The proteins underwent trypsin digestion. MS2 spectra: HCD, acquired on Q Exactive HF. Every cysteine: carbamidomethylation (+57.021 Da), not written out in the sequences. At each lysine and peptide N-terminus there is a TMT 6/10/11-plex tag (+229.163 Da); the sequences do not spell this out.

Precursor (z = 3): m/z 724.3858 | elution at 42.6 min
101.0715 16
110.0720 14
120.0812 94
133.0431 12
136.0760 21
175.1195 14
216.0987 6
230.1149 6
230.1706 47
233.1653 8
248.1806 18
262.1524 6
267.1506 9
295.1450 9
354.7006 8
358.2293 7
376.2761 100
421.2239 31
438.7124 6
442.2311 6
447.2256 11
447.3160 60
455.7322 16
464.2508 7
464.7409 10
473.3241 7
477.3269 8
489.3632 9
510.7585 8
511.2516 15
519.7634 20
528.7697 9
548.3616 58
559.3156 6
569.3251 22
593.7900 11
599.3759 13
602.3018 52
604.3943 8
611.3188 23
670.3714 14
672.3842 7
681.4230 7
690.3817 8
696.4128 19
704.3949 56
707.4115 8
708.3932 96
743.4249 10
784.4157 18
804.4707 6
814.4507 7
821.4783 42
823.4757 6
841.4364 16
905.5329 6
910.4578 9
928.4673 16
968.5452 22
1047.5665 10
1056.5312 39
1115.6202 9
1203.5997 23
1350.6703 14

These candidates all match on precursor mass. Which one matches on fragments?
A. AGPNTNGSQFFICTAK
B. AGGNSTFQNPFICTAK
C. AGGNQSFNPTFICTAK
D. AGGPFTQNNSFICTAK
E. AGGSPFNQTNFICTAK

Choice A, AGPNTNGSQFFICTAK. Matched b and y fragment ions: 17 for A, 10 for B, 10 for C, 10 for D and 10 for E.

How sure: 99%
Peaks accounted for: 101.0715 is Imm-Q, 120.0812 is Imm-F, 133.0431 is Imm-C(cam), 216.0987 is NT internal, 230.1706 is cleaved tag, 267.1506 is FF-28 internal, 295.1450 is FF internal, 354.7006 is y4^2, 358.2293 is b2, 376.2761 is y1, 447.3160 is y2, 548.3616 is y3, 569.3251 is b4, 670.3714 is b5, 690.3817 is y4-18, 708.3932 is y4, 784.4157 is b6, 821.4783 is y5, 841.4364 is b7, 910.4578 is b8-18, 928.4673 is b8, 968.5452 is y6, 1056.5312 is b9, 1115.6202 is y7, 1203.5997 is b10, 1350.6703 is b11